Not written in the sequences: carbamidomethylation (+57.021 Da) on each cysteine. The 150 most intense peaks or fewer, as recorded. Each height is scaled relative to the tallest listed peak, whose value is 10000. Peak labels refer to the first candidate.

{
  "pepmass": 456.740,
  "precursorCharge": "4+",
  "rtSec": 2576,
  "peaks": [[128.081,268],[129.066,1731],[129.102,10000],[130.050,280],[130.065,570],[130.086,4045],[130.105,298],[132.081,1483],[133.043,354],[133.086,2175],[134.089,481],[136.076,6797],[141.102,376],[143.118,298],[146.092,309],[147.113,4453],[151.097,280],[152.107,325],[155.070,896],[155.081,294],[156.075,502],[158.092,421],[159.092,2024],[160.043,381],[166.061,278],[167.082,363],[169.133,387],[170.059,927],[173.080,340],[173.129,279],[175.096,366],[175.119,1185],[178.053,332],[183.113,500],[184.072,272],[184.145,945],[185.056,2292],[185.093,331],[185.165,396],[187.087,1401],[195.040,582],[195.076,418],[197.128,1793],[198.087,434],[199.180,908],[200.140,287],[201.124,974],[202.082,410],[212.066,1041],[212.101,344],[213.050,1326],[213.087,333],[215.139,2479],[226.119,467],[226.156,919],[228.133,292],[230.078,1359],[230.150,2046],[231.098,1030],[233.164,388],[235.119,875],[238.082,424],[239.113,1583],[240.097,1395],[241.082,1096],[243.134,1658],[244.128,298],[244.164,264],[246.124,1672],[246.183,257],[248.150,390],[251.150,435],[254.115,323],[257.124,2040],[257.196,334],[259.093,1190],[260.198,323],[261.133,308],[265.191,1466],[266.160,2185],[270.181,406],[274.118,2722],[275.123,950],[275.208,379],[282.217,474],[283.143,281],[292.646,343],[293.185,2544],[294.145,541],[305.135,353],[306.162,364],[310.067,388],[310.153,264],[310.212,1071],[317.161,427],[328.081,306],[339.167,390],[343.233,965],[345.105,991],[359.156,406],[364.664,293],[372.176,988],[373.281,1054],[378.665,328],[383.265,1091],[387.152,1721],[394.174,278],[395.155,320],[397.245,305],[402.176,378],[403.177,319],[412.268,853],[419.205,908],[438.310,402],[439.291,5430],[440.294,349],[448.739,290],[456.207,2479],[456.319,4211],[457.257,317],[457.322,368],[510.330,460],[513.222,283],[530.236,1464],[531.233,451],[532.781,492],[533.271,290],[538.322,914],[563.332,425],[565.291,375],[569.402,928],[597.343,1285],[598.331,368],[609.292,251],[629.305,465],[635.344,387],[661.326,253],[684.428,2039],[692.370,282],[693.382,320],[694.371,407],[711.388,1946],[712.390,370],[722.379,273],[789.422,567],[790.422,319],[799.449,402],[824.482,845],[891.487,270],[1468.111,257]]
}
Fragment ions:
  129.102 y1-H2O+
  130.086 y1-NH3+
  147.113 y1+
  159.092 imm W
  246.124 a2+
  257.196 y2-H2O+
  274.118 b2+
  275.123 b2+ isotope
  275.208 y2+
  372.176 LEE internal
  402.176 b3+
  412.268 y3+
  530.236 b4+
  532.781 y9-H2O++
  533.271 y9-NH3++
  597.343 y5+
  598.331 y10++
  629.305 b5+
  694.371 y6-NH3+
  711.388 y6+
  712.390 y6+ isotope
  824.482 y7+
Putative IDs:
* SWQQVLEEINGQHKK: 99%
Formula: C80H126N24O25; Monoisotopic mass: 1822.9326 Da; Cleavages seen: 10 of 14; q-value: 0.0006; Species: Xenopus laevis; Order not shown by the fragments: S1-W2, L6-E8, G11-Q12

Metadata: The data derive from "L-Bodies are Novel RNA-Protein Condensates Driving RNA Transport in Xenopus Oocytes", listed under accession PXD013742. The sample was taken from Xenopus laevis. Formaldehyde cross-linked oocyte lysate, Sephacryl S400 size-exclusion, immunoprecipitation of void fractions, tryptic digestion, C18 Sep-Pak desalting; 90 min reversed-phase C18 gradient on Agilent 1200 HPLC with Q Exactive Plus. Sample conditions: material: oocyte lysate, cross-linked, size-exclusion void-volume fractions; time: stage II oocyte. The enzyme used for digestion was trypsin.